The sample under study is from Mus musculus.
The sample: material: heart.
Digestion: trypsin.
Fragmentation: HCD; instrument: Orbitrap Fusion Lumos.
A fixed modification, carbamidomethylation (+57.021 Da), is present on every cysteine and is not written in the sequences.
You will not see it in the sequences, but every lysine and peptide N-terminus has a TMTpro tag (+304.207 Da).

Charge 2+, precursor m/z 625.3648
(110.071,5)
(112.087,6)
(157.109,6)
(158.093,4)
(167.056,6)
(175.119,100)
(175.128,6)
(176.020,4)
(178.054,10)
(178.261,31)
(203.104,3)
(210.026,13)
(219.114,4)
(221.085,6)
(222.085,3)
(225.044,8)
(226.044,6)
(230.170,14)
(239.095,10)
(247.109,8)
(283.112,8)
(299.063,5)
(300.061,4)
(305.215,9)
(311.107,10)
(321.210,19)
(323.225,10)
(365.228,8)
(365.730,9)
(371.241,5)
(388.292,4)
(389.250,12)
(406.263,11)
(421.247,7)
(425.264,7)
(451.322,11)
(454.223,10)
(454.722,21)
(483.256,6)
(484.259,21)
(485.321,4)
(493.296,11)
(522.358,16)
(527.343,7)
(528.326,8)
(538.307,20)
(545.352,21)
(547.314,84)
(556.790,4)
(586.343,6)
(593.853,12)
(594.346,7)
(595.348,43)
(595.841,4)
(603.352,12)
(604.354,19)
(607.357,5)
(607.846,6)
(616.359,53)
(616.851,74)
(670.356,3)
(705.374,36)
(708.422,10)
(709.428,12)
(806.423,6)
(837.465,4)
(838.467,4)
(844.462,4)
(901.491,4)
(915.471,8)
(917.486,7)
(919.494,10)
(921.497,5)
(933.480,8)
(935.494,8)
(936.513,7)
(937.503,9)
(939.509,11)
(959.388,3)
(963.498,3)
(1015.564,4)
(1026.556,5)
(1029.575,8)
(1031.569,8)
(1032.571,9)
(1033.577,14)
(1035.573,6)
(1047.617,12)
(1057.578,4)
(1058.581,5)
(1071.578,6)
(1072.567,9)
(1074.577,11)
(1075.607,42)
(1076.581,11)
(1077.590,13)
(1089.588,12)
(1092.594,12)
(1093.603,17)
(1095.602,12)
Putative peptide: TSPDTLRR (fairly confident)
Mods: only the fixed ones; Elemental formula: C46[13C]7H93N15[15N]2O17; Error: +3.2 ppm; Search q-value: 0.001; Protein match: Serine/arginine-rich splicing factor 2 (Srsf2, Q62093); Observed mass: 1248.715 Da
Identified fragments:
  175.119 y1
  616.851 precursor-NH3++
  616.359 precursor-H2O++
  1075.607 b7
  705.374 b4
  545.352 y4
  538.307 b7++
  1047.617 a7
  493.296 b2
  406.263 b1
  305.215 tag ion
  528.326 y4-NH3
  527.343 y4-H2O
  806.423 b5
  112.087 immonium R-NH3
  157.109 y1-H2O
  1058.581 b7-NH3
  371.241 int TLR
  844.462 y7
  158.093 y1-NH3
  901.491 b6-H2O